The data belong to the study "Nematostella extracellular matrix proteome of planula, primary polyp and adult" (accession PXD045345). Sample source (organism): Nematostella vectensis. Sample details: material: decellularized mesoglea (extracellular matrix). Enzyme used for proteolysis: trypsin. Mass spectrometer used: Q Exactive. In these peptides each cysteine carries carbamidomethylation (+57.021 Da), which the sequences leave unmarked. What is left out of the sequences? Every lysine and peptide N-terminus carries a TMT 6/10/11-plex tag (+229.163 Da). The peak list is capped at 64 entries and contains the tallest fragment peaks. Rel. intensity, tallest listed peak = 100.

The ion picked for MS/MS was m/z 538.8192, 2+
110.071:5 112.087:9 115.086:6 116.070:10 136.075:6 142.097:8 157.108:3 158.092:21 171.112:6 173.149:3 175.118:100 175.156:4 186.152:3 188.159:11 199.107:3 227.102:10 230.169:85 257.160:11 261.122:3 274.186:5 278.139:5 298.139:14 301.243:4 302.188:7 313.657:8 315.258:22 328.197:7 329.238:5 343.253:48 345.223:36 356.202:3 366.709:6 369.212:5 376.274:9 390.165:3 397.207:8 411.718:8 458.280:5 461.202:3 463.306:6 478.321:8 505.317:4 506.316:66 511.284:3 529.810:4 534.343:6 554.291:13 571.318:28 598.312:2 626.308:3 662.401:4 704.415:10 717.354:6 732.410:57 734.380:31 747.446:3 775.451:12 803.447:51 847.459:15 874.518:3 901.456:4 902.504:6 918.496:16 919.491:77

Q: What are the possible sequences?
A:
1. LYPEAVR [very high, 99%]

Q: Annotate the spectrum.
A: [(112.087, "imm(R-NH3)"), (136.075, "imm(Y)"), (157.108, "y_1-H2O"), (158.092, "y_1-NH3"), (171.112, "AV internal"), (175.118, "y_1"), (199.107, "PE-CO internal"), (227.102, "PE internal"), (230.169, "intact tag"), (257.160, "y_2-NH3"), (261.122, "YP internal"), (274.186, "y_2"), (298.139, "PEA internal"), (315.258, "a_1"), (328.197, "y_3-NH3"), (343.253, "b_1"), (345.223, "y_3"), (390.165, "YPE internal"), (397.207, "PEAV internal"), (461.202, "YPEA internal"), (478.321, "a_2"), (506.316, "b_2"), (529.810, "prec-H2O^2"), (554.291, "y_5-NH3"), (571.318, "y_5"), (704.415, "a_4"), (717.354, "y_6-NH3"), (732.410, "b_4"), (734.380, "y_6"), (775.451, "a_5"), (803.447, "b_5")]

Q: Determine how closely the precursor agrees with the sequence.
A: The calculated m/z equals 538.8187; accordingly, the error equals +0.9 ppm.